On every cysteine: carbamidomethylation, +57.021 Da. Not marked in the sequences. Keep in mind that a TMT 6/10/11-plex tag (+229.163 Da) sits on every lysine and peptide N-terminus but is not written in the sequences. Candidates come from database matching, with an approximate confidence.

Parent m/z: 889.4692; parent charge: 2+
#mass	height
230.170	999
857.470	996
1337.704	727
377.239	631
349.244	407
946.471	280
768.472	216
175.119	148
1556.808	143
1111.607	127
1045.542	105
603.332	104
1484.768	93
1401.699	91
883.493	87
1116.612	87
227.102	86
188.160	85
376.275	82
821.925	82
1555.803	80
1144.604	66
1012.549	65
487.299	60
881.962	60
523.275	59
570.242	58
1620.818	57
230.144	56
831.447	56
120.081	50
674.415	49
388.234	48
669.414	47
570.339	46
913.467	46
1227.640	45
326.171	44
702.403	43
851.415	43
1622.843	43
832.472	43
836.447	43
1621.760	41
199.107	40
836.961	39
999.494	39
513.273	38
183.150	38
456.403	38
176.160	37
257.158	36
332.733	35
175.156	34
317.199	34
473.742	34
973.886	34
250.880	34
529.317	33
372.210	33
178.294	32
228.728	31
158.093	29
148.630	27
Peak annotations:
y1	175.12
y3	388.23
y4	487.30
y7	832.47
y12	1401.70
b1	377.24
b3	603.33
b4	702.40
b5	831.45
b6	946.47
b7	1045.54
b8	1144.60
y1-NH3	158.09
y2-NH3	257.16
y5-CH4SO	570.34
y7-CH4SO	768.47
y8-CH4SO	883.49
y9-CH4SO	1012.55
y10-CH4SO	1111.61
y12-CH4SO	1337.70
b9-CH4SO	1227.64
a1	349.24
a8	1116.61
precursor-CH4SO++	857.47
PEV internal	326.17
PEVED internal	570.24
F immonium	120.08
tag ion	230.17
Top candidate: FPEVEDVVM[Oxidation]VNVR, 0.99
Elemental formula: C76[13C]4H129N18[15N]O24S
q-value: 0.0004

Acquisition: Species in the dataset: Homo sapiens and Mus musculus. Recorded for this sample: method: TMT isobaric labelling, high pH reversed-phase fractionation, nanoLC-MS/MS DDA; fraction: fraction 11. Protease used: trypsin. Which fragmentation method? HCD.